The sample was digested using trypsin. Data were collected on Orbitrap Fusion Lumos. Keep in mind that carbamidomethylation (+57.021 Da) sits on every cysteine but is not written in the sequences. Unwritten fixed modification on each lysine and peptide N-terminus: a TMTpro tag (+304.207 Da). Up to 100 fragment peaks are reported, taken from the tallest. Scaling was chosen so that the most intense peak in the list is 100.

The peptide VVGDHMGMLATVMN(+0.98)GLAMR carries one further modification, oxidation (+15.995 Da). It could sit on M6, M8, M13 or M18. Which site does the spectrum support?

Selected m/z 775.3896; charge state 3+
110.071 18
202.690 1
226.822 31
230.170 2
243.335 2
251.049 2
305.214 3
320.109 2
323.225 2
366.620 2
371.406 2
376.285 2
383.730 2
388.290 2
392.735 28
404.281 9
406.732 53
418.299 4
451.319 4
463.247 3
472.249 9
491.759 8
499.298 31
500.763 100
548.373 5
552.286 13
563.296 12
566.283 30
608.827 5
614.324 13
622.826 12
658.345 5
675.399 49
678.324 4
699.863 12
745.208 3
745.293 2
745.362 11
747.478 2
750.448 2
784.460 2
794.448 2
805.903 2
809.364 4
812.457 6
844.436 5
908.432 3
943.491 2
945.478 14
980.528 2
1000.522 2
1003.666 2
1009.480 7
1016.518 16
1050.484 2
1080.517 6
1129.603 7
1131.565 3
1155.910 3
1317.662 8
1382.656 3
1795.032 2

M18 fits y5 at 563.296 and y6 at 678.324; the alternative, M13, fails to. With the modification on M18 there is a fit to y5 at 563.296, b8^2 at 566.283 and b9^2 at 622.826; with it on M8 there is not. b7^2 at 500.763, y5 at 563.296 and b8^2 at 566.283 can be matched with the modification on M18, but not with it on M6. The modification is assigned to M18: VVGDHMGMLATVMN(+0.98)GLAM(+15.99)R.

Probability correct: 99%
Marked peaks: 500.763 b7^2, 406.732 b5^2, 675.399 b4, 499.298 y5-CH4SO, 566.283 b8^2, 110.071 imm. H, 1016.518 y10-CH4SO, 945.478 y9-CH4SO, 614.324 y6-CH4SO, 699.863 b11-H2O^2, 563.296 y5, 622.826 b9^2, 745.362 y7-CH4SO, 472.249 b6^2, 404.281 b1, 1317.662 y13-CH4SO, 491.759 b7-H2O^2, 1009.480 y9, 1129.603 y11-CH4SO, 812.457 b5, 1080.517 y10, 658.345 b10^2, 844.436 y8-CH4SO, 678.324 y6, 809.364 y7, 908.432 y8, 1131.565 b8, 463.247 b6-H2O^2, 305.214 cleaved tag, 1000.522 b7, 376.285 a1, 784.460 a5, 794.448 b5-H2O, 943.491 b6, 320.109 MGM internal